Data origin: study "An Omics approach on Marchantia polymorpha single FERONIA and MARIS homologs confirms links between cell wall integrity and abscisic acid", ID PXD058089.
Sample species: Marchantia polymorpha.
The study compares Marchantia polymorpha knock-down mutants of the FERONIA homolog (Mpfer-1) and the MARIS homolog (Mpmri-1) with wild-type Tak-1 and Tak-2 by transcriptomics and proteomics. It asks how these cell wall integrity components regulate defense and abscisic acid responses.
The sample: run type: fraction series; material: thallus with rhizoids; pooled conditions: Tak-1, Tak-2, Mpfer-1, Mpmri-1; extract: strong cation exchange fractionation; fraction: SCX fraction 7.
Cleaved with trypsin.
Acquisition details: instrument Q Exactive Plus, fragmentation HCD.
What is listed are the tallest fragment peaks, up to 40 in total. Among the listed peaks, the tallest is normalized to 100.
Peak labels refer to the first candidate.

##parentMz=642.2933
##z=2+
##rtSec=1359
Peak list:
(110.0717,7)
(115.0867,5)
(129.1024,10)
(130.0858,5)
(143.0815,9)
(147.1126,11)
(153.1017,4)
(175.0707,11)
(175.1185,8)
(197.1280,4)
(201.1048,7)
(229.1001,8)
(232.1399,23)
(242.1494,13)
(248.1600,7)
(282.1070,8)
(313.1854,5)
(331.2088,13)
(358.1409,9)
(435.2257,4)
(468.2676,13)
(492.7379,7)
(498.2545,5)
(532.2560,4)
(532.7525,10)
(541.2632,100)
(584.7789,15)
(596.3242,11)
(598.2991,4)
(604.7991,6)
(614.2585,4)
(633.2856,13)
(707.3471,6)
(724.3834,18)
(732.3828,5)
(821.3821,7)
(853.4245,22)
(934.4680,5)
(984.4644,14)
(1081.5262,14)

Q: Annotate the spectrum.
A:
Imm-H 110.07
a2 175.07
y1 175.12
int PM-CO 201.10
int PM 229.10
y2 232.14
b3-H2O 282.11
y3 331.21
int PME 358.14
y4 468.27
y8++ 492.74
y9-H2O++ 532.26
y9-NH3++ 532.75
y9++ 541.26
y10++ 584.78
y5 596.32
int PMEQQ 614.26
p-H2O++ 633.29
y6 724.38
y7 853.42
y8 984.46
y9 1081.53

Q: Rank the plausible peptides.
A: DSPMEQQHVGR
How sure: almost certain

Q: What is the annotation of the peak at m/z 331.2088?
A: The identity of the m/z 331.2088 peak is y3: the last 3 residues (VGR), charge 1+.

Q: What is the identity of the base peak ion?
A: m/z 541.2632 is labelled y9++, which refers to the last 9 residues (PMEQQHVGR), charge 2+.